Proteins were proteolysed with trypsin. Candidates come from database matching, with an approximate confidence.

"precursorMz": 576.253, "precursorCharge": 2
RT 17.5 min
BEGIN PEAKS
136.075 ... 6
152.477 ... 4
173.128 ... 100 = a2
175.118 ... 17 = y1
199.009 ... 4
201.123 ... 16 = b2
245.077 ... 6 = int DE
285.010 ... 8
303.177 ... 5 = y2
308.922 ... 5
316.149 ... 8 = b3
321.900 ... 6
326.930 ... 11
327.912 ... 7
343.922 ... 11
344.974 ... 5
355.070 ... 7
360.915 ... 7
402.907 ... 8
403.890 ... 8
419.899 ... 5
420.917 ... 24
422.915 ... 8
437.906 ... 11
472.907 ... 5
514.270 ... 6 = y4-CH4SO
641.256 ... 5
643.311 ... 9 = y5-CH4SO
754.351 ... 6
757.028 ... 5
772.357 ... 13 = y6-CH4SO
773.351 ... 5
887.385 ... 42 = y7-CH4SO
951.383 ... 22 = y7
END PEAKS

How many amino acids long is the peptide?
It has 9 residues.

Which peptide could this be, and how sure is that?
SIDEEM[Oxidation]QQR
Confidence: 0.95
Lower-ranked matches: n/a

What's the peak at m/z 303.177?
The ion observed at m/z 303.177 is y2. It represents the last 2 residues (QR), charge 1+.

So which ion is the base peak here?
m/z 173.128 is due to a2, that is, the first 2 residues (SI), charge 1+, minus CO.

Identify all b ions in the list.
b2 and b3.

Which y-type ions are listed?
y1, y2 and y7.